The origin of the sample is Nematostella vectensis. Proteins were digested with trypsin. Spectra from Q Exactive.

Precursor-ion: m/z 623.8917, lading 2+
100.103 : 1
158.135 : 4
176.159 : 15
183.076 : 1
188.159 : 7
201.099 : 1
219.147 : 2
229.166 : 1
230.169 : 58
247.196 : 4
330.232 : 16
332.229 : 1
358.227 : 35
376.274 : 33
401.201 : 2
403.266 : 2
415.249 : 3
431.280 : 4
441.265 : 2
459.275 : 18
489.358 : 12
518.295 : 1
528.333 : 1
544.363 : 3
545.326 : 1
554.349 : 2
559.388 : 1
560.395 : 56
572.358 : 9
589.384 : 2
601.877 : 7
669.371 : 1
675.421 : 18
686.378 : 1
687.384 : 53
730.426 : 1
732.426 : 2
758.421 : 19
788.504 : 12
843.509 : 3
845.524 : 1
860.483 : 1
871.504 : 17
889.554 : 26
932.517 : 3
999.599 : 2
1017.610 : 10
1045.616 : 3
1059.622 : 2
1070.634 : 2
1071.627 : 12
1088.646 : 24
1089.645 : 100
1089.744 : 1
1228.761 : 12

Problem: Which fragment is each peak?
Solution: y1 +K[+229.1629] at 376.274, y2 +L at 489.358, y3 +A at 560.395, y4 +D at 675.421, y5 +L at 788.504, y6 +T at 889.554, b1 +[+229.1629]-Q at 358.227, b2 +T at 459.275, b3 +L at 572.358, b4 +D at 687.384, b5 +A at 758.421, b6 +L at 871.504, b2-18 at 441.265, b3-18 at 554.349, b4-18 at 669.371, a1 at 330.232, a2 at 431.280, a3 at 544.363, a5 at 730.426, a6 at 843.509, int(TLDA) at 401.201, tag ion at 230.169

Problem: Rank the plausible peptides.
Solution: [+229.1629]-QTLDALK[+229.1629]
Estimated confidence: 0.99
Next best: none

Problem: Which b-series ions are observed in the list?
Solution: b1, b2, b3, b4, b5 and b6.